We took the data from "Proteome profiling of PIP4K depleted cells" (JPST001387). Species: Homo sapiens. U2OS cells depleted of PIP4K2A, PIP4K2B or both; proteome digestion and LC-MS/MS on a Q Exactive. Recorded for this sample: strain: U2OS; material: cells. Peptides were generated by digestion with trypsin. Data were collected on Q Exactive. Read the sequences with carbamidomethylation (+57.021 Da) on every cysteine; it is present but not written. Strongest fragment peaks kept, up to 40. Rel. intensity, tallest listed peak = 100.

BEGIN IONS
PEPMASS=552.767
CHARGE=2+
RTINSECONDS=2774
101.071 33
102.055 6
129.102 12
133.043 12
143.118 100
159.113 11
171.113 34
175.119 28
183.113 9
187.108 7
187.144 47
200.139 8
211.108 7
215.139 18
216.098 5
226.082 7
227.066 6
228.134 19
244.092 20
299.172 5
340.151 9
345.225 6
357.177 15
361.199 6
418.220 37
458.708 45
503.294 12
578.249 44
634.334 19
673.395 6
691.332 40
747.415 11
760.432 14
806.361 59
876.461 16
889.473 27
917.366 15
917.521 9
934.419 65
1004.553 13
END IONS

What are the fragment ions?
175.119 -> y(1), 361.199 -> y(2), 418.220 -> y(3), 578.249 -> y(4), 691.332 -> y(5), 806.361 -> y(6), 934.419 -> y(7), 171.113 -> b(2), 299.172 -> b(3), 458.708 -> y(7)-H2O(2+), 143.118 -> a(2), 200.139 -> VQ-CO internal, 216.098 -> QD-CO internal, 228.134 -> VQ internal, 244.092 -> QD internal, 357.177 -> QDL internal, 101.071 -> Q immonium, 133.043 -> C(cam) immonium

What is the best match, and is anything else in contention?
AVQDLCGWR
Probability: 99%
Other possibilities: none

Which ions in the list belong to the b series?
b2 and b3.